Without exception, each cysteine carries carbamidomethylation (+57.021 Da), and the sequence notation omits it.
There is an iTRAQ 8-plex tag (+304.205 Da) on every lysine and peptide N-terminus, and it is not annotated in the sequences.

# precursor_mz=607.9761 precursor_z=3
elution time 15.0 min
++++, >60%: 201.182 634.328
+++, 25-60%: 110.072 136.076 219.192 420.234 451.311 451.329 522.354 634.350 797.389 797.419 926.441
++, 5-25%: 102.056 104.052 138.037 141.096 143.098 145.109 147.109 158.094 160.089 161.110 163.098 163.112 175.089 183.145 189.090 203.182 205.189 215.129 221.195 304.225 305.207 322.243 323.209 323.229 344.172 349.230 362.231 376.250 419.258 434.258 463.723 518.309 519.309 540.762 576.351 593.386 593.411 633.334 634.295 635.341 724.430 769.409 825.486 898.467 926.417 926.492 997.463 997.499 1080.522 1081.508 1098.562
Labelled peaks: 104.052 [Imm-M], 136.076 [Imm-Y], 305.207 [whole tag], 420.234 [b1], 451.311 [y1], 519.309 [b2], 522.354 [y2], 576.351 [y3-NH3], 593.386 [y3], 634.328 [b3], 724.430 [y4], 797.389 [b4], 825.486 [y5], 926.441 [b5], 997.463 [b6], 1080.522 [b7-H2O]
Proposed sequence: DVDYEATMAAK (0.99)
Formula: C65[13C]14H128N18[15N]2O26S | Precursor mass error: -20.6 ppm | Residues whose order the peaks leave open: none

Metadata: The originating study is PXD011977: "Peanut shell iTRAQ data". The sample under study is from Arachis hypogaea. Conditions of this sample: run type: fraction series; material: shell; extract: high-pH reversed-phase peptide fraction; itraq channels: mixed treatment conditions. For digestion, trypsin was used. The measurements were made on TripleTOF 5600.